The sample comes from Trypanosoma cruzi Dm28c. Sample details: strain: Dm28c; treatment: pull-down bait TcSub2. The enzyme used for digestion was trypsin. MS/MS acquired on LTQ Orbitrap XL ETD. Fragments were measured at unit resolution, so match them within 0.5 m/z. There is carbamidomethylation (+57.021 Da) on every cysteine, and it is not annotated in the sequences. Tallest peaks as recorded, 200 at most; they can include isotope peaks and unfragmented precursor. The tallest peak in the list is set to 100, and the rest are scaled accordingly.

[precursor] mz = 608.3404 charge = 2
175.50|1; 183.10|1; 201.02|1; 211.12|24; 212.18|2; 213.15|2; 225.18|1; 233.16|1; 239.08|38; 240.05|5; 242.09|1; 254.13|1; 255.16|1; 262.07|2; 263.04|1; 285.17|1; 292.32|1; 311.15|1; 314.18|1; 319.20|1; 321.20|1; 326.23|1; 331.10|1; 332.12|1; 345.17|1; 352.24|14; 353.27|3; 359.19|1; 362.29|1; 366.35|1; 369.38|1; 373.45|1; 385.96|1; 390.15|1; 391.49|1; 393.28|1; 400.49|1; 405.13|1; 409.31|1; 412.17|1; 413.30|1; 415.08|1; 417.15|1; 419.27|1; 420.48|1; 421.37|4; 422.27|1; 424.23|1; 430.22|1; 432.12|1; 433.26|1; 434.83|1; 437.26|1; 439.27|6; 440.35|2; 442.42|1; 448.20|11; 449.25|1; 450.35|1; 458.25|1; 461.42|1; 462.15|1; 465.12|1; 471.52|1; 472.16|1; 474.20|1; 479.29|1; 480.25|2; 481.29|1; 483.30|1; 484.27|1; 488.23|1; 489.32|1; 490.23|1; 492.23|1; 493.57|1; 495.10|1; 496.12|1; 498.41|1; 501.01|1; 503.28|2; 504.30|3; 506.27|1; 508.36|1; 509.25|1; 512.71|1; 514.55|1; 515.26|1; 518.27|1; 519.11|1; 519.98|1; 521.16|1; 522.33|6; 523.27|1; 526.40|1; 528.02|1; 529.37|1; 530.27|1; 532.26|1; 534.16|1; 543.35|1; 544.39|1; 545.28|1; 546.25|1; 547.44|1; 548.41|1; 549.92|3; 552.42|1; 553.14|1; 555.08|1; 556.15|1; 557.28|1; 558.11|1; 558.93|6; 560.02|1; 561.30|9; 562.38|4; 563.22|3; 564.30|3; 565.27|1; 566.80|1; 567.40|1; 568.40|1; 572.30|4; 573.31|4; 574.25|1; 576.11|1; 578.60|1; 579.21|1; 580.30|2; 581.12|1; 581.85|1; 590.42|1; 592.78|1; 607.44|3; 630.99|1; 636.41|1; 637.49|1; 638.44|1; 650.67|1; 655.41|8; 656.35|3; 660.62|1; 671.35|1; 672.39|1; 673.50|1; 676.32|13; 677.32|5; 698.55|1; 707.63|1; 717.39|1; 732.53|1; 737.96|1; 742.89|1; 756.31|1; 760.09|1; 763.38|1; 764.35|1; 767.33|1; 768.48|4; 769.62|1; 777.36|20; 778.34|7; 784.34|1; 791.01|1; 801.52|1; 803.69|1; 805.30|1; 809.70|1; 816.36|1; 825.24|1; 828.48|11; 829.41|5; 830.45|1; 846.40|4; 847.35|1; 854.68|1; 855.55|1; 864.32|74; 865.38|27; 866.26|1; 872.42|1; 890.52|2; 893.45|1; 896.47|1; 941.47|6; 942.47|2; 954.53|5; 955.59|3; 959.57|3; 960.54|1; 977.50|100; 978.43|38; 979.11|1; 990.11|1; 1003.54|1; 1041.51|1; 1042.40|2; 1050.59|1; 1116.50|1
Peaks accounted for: 211.12 is a2, 239.08 is b2, 352.24 is b3, 353.27 is b3 isotope, 421.37 is b4-H2O, 422.27 is b4-H2O isotope, 439.27 is b4, 440.35 is b4 isotope, 448.20 is y3, 449.25 is y3 isotope, 522.33 is b5-H2O, 523.27 is b5-H2O isotope, 561.30 is y4, 562.38 is y4 isotope, 655.41 is b6, 656.35 is b6 isotope, 676.32 is y5, 677.32 is y5 isotope, 768.48 is b7, 769.62 is b7 isotope, 777.36 is y6, 778.34 is y6 isotope, 846.40 is y7-H2O, 847.35 is y7-H2O isotope, 864.32 is y7, 865.38 is y7 isotope, 954.53 is b8, 955.59 is b8 isotope, 959.57 is y8-H2O, 960.54 is y8-H2O isotope, 977.50 is y8, 978.43 is y8 isotope
Peptide call: (+26.02)-VLISTDLWSR 70%; else none of these 30%
Observed mass: 1214.666 Da